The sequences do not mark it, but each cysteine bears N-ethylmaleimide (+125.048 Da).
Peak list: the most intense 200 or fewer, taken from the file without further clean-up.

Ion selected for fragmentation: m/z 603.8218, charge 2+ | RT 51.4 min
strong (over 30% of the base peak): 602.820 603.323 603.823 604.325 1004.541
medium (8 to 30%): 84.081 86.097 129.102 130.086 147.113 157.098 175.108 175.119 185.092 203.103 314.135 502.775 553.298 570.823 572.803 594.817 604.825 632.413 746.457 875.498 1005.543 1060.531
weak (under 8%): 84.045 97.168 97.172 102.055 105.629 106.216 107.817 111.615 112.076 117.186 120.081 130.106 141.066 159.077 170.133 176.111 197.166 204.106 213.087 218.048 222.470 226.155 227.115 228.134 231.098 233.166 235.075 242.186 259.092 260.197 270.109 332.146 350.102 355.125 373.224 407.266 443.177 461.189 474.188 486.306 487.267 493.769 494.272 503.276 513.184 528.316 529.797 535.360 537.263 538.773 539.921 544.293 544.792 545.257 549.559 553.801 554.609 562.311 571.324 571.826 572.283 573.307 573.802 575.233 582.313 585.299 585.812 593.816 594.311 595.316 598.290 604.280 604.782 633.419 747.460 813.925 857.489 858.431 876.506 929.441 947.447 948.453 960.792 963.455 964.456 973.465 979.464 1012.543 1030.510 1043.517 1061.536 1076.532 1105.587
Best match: TTEENPKFIK
P(correct): 0.99
Molecular formula: C54H87N13O18 | Precursor mass error: -0.1 ppm | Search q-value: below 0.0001 | Source protein: Elongation factor 1-alpha 1 (eEF1alpha1, P08736) | Species: Drosophila melanogaster | Neutral mass: 1205.629 Da
Fragment annotation:
ion	m/z
immonium E-H2O	84.045
immonium K-NH3	84.081
immonium L/I	86.097
immonium E	102.055
immonium F	120.081
y1-H2O	129.102
y1-NH3	130.086
y1-H2O 13C	130.106
y1	147.113
a2	175.108
a2 13C	176.111
b2-H2O	185.092
b2	203.103
b2 13C	204.106
internal-TE-H2O	213.087
internal-PK	226.155
internal-TE	231.098
y2-H2O	242.186
internal-EE	259.092
y2	260.197
b3-H2O	314.135
b3	332.146
internal-PKF	373.224
y3	407.266
b4-H2O	443.177
b4	461.189
internal-PKFI	486.306
internal-NPKF	487.267
y8-H2O++	493.769
y8-H2O++ 13C	494.272
y8++	502.775
y8++ 13C	503.276
y4	535.360
y9-H2O++	544.293
y9-H2O++ 13C	544.792
y9++	553.298
y9++ 13C	553.801
b5	575.233
precursor-H2O++	594.817
precursor-H2O++ 13C	595.316
precursor++	603.823
precursor++ 13C	604.325
precursor++ 13C2	604.825
y5	632.413
y5 13C	633.419
y6	746.457
y6 13C	747.460
y7-H2O	857.489
y7	875.498
y7 13C	876.506
b8-H2O	929.441
b8	947.447
b8 13C	948.453
y8	1004.541
y8 13C	1005.543
b9	1060.531
b9 13C	1061.536
y9	1105.587

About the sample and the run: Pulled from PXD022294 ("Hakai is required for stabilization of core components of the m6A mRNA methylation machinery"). The sample analysed here came from Drosophila melanogaster. Experimental condition: strain: S2R+; material: cells; genotype: control knockdown (lacZ dsRNA). The proteins underwent trypsin digestion. MS/MS on Q Exactive Plus, fragmentation by HCD.